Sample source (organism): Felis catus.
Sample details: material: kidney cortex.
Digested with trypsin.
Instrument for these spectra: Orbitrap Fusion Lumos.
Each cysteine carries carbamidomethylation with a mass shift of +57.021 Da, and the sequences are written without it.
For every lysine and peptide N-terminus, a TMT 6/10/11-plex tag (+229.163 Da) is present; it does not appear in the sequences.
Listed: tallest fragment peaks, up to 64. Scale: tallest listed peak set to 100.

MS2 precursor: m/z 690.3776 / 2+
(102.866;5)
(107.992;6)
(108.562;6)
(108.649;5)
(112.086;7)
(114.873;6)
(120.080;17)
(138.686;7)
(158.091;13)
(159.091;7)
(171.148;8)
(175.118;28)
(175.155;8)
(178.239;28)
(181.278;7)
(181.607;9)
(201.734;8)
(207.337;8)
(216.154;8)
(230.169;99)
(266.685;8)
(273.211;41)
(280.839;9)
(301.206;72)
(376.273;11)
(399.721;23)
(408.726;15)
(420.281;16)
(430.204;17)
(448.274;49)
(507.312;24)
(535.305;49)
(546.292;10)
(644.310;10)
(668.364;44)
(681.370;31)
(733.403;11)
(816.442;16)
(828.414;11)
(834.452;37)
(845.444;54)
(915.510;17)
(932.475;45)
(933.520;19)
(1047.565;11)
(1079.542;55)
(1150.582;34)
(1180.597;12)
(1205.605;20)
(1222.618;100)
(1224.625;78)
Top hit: AFSPTTVNTGR
Confidence: very high
Close rivals: none
Elemental formula: C57[13C]4H99N16[15N]O19
Calculated monoisotopic mass: 1378.7408 Da
Share of listed intensity explained: 61%
Protein: Translocon Sec61/SecY plug domain-containing protein (SEC61A1, A0ABI7WS95)
Position in protein: 195-205
Taxon: Felis catus
Measured neutral mass: 1378.741 Da
Identified fragments: immonium R-NH3 = 112.09, immonium F = 120.08, y1-NH3 = 158.09, y1 = 175.12, intact tag = 230.17, a1 = 273.21, b1 = 301.21, a2 = 420.28, y4-NH3 = 430.20, b2 = 448.27, a3 = 507.31, b3 = 535.31, y5 = 546.29, p-H2O++ = 681.37, b5 = 733.40, b6-H2O = 816.44, y8-NH3 = 828.41, b6 = 834.45, y8 = 845.44, b7-H2O = 915.51, y9 = 932.48, b7 = 933.52, b8 = 1047.57, y10 = 1079.54